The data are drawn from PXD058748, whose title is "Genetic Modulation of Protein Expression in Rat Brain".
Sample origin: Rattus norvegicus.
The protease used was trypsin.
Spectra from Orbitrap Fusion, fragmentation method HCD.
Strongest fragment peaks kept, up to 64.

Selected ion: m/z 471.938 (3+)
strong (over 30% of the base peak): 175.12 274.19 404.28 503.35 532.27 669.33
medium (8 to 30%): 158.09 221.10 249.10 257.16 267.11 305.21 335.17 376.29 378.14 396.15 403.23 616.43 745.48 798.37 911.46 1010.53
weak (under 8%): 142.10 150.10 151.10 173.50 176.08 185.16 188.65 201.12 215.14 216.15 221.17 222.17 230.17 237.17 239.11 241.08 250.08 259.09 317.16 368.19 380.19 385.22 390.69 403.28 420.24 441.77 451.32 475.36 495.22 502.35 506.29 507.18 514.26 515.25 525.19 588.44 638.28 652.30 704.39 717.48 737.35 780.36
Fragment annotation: 175.12 (y1), 274.19 (y2), 403.23 (y3), 532.27 (y4), 669.33 (y5), 335.17 (y5 2+), 798.37 (y6), 911.46 (y7), 1010.53 (y8), 404.28 (b1), 503.35 (b2), 616.43 (b3), 745.48 (b4), 441.77 (b5 2+), 506.29 (b6 2+), 158.09 (y1-NH3), 257.16 (y2-NH3), 385.22 (y3-H2O), 514.26 (y4-H2O), 515.25 (y4-NH3), 652.30 (y5-NH3), 780.36 (y6-H2O), 390.69 (y6-H2O 2+), 376.29 (a1), 475.36 (a2), 588.44 (a3), 717.48 (a4), 239.11 (internal EH-CO), 241.08 (internal EE-H2O), 249.10 (internal EH-H2O), 259.09 (internal EE), 267.11 (internal EH), 378.14 (internal EHE-H2O), 380.19 (internal LEH), 396.15 (internal EHE), 495.22 (internal HEEV), 525.19 (internal EHEE), 305.21 (intact tag)
What it could be:
#1 (+304.21)-VVLEHEEVR (confidence 0.99)
Mods: a TMTpro tag on the N-terminus
Chemical formula: C56[13C]7H105N15[15N]2O19
Calculated mass: 1412.7948 Da
Explained intensity: 88%
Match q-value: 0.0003
Source protein: Coatomer subunit gamma-1 (Copg1, Q4AEF8)
Taxon: Rattus norvegicus